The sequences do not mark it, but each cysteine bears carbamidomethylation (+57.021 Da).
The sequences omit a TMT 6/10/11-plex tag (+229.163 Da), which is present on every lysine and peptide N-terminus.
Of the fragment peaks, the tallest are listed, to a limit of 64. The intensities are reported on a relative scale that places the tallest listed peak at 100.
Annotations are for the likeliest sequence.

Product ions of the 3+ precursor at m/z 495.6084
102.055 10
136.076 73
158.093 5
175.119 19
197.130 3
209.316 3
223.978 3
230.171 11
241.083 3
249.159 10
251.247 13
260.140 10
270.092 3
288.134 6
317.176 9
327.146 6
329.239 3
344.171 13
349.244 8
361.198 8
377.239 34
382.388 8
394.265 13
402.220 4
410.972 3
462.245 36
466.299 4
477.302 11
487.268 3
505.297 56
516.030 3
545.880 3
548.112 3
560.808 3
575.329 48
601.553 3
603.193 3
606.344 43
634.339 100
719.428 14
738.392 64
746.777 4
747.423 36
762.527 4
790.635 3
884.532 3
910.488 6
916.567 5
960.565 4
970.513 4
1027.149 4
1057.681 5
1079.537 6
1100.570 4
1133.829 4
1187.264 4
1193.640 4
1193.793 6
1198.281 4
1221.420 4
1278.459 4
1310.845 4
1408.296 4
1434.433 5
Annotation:
175.119,y1 +R
361.198,y2 +W
462.245,y3 +T
575.329,y4 +I
738.392,y5 +Y
377.239,b1 +F
505.297,b2 +Q
634.339,b3 +E
747.423,b4 +L
910.488,b5 +Y
158.093,y1-17
344.171,y2-17
349.244,a1
477.302,a2
606.344,a3
719.428,a4
260.140,internal TW-28
288.134,internal TW
102.055,imm. E
136.076,imm. Y
230.171,tag ion
Putative peptide: FQELYITWR
Chance of being right: 99%
Alternative assignments: none close
PTMs: only the fixed ones
Formula: C69[13C]4H106N15[15N]O17
Theoretical neutral mass: 1483.8026 Da
Error: +0.5 ppm
Measured neutral mass: 1483.803 Da

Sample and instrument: Sample from Mytilus galloprovincialis. The sample: run type: fraction series; material: gills; mixed conditions: control, solvent control (acetone) and TDCPP 10 µg/L at 7 and 28 days; extract: high pH reversed-phase peptide fraction; fraction: fraction 7. Proteins were cut into peptides with trypsin. The measurements were made on LTQ Orbitrap Elite.